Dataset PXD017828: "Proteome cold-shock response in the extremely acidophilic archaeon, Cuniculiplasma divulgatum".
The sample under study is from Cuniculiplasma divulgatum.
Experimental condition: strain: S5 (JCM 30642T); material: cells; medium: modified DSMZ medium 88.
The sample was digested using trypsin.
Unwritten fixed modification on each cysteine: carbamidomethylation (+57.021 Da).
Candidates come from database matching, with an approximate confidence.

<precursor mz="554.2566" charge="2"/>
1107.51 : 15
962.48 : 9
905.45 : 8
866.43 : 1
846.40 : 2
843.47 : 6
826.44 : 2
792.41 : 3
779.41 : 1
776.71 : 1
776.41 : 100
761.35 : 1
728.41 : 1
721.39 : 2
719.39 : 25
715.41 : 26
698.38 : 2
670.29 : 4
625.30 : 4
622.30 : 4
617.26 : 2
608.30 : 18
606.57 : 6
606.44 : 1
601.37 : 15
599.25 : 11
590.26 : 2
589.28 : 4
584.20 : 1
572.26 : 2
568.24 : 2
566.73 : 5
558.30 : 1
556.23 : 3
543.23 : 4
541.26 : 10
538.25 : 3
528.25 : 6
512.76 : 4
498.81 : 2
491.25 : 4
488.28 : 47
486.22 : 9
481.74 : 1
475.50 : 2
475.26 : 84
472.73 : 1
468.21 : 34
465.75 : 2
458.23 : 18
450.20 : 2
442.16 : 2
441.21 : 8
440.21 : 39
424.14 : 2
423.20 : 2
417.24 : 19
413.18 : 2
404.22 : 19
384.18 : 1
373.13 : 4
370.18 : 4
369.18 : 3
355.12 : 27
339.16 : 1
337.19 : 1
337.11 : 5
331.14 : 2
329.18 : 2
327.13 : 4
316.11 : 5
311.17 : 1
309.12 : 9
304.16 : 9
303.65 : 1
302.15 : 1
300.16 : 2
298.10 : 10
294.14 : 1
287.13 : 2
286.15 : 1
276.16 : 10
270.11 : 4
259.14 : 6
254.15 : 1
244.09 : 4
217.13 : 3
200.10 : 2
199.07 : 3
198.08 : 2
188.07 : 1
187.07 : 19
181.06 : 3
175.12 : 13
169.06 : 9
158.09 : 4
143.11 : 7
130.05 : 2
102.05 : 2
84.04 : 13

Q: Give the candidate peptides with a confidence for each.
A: EGEGIM[Oxidation]AQTR (99%)

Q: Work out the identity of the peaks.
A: 175.12 is y1, 276.16 is y2, 404.22 is y3, 475.26 is y4, 622.30 is y5, 792.41 is y7, 187.07 is b2, 316.11 is b3, 373.13 is b4, 486.22 is b5, 259.14 is y2-17, 558.30 is y5-64, 169.06 is b2-18, 298.10 is b3-18, 355.12 is b4-18, 468.21 is b5-18, 458.23 is a5, 1107.51 is precursor, 244.09 is int GEG, 300.16 is int EGI